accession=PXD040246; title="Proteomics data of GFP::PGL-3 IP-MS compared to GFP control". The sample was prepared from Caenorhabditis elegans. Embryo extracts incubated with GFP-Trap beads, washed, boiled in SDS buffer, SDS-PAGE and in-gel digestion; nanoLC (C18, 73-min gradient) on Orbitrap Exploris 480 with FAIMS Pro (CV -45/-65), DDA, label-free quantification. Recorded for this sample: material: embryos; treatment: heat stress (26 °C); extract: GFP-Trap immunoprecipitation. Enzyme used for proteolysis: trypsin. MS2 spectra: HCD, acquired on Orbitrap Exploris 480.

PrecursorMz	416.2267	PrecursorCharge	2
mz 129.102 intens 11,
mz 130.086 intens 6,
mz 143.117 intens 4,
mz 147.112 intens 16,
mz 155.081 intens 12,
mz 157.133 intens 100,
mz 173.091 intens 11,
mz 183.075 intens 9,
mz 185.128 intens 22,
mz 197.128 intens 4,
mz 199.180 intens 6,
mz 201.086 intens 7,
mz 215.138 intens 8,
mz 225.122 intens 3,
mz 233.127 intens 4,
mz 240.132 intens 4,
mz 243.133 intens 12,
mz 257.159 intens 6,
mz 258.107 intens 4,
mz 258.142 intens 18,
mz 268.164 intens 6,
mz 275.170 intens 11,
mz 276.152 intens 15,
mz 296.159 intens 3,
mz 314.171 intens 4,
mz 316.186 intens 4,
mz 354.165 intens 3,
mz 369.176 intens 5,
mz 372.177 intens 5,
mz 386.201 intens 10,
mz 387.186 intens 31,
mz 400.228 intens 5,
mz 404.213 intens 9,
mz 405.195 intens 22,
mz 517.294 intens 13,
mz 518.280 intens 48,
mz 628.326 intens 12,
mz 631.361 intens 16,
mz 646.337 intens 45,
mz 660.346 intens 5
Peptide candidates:
#1 EAIIEEK, probability 0.99
Modified residues: none
Formula: C36H62N8O14
Calculated mass: 830.4385 Da
Share of listed intensity explained: 43%
Bonds covered: 5 of 6
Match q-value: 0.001
Source protein: Translationally-controlled tumor protein homolog (tct-1, Q93573)
Species: Caenorhabditis elegans
Precursor neutral mass: 830.439 Da
Peak assignments: 129.10 [y1-H2O] | 130.09 [y1-NH3] | 147.11 [y1] | 173.09 [a2] | 183.08 [b2-H2O] | 201.09 [b2] | 258.14 [y2-H2O] | 276.15 [y2] | 296.16 [b3-H2O] | 314.17 [b3] | 316.19 [y5^2+] | 354.17 [IEE-H2O internal] | 372.18 [IEE internal] | 387.19 [y3-H2O] | 405.20 [y3] | 518.28 [y4] | 631.36 [y5]